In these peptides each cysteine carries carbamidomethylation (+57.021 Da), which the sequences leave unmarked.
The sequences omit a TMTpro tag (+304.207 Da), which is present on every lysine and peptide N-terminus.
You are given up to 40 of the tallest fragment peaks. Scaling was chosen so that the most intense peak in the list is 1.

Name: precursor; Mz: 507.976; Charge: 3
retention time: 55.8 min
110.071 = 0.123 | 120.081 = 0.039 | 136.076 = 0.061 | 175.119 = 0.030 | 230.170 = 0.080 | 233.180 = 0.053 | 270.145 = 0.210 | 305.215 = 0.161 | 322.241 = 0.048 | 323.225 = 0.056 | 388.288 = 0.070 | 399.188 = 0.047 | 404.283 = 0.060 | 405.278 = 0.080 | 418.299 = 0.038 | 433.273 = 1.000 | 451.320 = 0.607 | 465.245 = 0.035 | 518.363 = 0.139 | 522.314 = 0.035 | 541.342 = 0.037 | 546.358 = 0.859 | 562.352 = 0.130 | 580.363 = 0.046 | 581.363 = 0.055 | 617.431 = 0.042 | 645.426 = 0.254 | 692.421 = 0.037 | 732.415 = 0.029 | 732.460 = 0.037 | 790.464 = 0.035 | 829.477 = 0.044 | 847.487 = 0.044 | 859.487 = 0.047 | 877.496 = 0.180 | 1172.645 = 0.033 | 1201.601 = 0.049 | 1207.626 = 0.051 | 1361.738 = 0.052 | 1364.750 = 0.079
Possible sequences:
  QIVSN[Ammonia-loss]LEK [toss-up]
  QLVSN[Ammonia-loss]LEK [long shot]
Leucine and isoleucine cannot be told apart here.
Marked peaks (best match): 305.22 [intact tag], 405.28 [a1], 433.27 [b1], 451.32 [y1], 518.36 [a2], 546.36 [b2], 562.35 [y2-H2O], 580.36 [y2], 617.43 [a3], 645.43 [b3], 732.46 [b4], 790.46 [y4], 829.48 [b5], 859.49 [y5-H2O], 877.50 [y5]

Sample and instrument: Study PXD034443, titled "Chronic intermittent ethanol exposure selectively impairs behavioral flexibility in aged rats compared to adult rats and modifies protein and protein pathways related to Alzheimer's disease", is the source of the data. The sample originates from Rattus norvegicus. Conditions of this sample: material: hippocampus; time: aged (70 weeks old at start); tmt mix: ethanol gavage and water gavage rats; fraction: 7. Proteolysis: trypsin. Data were collected on Q Exactive HF.